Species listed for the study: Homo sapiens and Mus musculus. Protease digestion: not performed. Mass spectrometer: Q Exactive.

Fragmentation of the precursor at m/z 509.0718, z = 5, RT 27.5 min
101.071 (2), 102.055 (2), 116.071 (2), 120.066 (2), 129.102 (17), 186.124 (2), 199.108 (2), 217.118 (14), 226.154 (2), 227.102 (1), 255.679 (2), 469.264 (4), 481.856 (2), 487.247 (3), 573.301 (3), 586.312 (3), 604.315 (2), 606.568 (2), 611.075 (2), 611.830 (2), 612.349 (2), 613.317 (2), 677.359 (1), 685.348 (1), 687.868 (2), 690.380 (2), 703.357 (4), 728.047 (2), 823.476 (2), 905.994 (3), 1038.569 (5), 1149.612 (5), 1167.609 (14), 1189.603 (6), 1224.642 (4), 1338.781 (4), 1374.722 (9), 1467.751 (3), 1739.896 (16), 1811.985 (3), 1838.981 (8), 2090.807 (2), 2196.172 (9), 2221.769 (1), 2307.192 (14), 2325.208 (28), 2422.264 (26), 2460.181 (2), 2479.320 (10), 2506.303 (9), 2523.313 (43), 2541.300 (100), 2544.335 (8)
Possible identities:
1. PKRKSPENTEGKDGSKVTKQEPT: 0.99
Elemental formula: C106H181N33O39; Calculated mass: 2540.3194 Da; Intensity explained: 45%; Bond coverage: 14 of 22; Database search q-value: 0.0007; Precursor neutral mass: 2540.323 Da; Order not shown by the fragments: P1-K2, R3-K4, S5-E7, G14-K16, T18-Q20
Interpreted peaks:
101.071 2 Q immonium
102.055 2 y1-H2O
116.071 2 unknown
120.066 2 y1
129.102 17 unknown
186.124 2 GK internal
199.108 2 y2-H2O
217.118 14 y2
226.154 2 b2
227.102 1 PE internal
255.679 2 b4++
469.264 4 b8++
481.856 2 unknown
487.247 3 TKQE internal
573.301 3 unknown
586.312 3 unknown
604.315 2 unknown
606.568 2 unknown
611.075 2 unknown
611.830 2 unknown
612.349 2 unknown
613.317 2 unknown
677.359 1 unknown
685.348 1 y6-H2O
687.868 2 y13++
690.380 2 unknown
703.357 4 y6
728.047 2 unknown
823.476 2 b7
905.994 3 unknown
1038.569 5 b9
1149.612 5 b10-H2O
1167.609 14 b10
1189.603 6 y11
1224.642 4 b11
1338.781 4 unknown
1374.722 9 y13
1467.751 3 b13
1739.896 16 b16
1811.985 3 unknown
1838.981 8 b17
2090.807 2 unknown
2196.172 9 b20
2221.769 1 unknown
2307.192 14 b21-H2O
2325.208 28 b21
2422.264 26 b22
2460.181 2 unknown
2479.320 10 unknown
2506.303 9 unknown
2523.313 43 unknown
2541.300 100 unknown
2544.335 8 unknown